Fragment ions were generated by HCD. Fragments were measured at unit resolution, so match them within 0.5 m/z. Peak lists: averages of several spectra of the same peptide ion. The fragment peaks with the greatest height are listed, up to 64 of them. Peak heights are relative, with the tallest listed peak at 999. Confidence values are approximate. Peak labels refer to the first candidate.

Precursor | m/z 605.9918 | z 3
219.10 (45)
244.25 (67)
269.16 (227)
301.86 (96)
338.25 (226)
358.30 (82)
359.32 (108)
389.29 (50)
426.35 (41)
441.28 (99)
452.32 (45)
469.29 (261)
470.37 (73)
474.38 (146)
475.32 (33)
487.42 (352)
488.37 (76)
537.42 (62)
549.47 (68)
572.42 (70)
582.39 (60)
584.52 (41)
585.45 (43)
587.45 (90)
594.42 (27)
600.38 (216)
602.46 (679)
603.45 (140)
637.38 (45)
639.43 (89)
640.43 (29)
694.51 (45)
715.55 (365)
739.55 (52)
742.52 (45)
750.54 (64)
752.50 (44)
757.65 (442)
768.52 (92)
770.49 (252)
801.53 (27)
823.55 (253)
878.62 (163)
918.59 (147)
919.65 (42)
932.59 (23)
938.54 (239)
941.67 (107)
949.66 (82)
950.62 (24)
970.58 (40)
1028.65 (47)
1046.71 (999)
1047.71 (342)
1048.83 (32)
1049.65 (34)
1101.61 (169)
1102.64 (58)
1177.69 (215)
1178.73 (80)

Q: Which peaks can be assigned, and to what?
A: y9 at 1046.71; y5 at 602.46; b14++ at 757.65; y6 at 715.55; y4 at 487.42; y9 13C at 1047.71; y14++ at 823.55; b7 at 770.49; b9 at 938.54; parent-H2O+++ at 600.38; y10 at 1177.69; b10 at 1101.61; y7 at 878.62; a5 at 474.38; y5 13C at 603.45; y5++ at 301.86; y15+++ at 587.45; b6 at 639.43; y8 at 949.66; y6++ at 358.30; y10 13C at 1178.73; y4 13C at 488.37; y4++ at 244.25; b10 13C at 1102.64; b4 at 389.29; y9-H2O at 1028.65; b7-H2O at 752.50; y5-NH3 at 585.45; y5-H2O at 584.52; b6 13C at 640.43; y8 13C at 950.62; y8-NH3 at 932.59

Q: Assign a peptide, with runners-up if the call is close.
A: GLMSIHMPAYLDALRK
Match confidence: 0.99

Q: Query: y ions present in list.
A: y4, y5, y6, y7, y8, y9, y10, y14 and y15.

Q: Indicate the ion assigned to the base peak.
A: m/z 1046.71 corresponds to y9, i.e. the last 9 residues (PAYLDALRK), charge 1+.

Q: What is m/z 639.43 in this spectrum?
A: What appears at m/z 639.43 is b6, namely the first 6 residues (GLMSIH), charge 1+.